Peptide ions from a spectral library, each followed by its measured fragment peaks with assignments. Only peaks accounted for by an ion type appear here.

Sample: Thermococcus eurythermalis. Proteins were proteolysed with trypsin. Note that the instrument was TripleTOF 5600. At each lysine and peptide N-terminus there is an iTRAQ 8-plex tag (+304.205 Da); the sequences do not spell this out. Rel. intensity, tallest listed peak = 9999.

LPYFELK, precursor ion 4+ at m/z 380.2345
m/z 136.0740 I 3508 (imm Y); m/z 305.2080 I 4092 (cleaved tag)
m/z 390.2962 I 2495 (a1+); m/z 408.1840 I 3664 (internal PYF)
m/z 418.2898 I 9999 (b1+); m/z 451.3301 I 5845 (y1+)
m/z 564.4137 I 3508 (y2+); m/z 678.3948 I 2338 (b3+)
m/z 693.4480 I 1169 (y3+); m/z 759.4608 I 1921 (prec++)
m/z 1003.5604 I 1169 (y5+)
Chance of being right: 0.99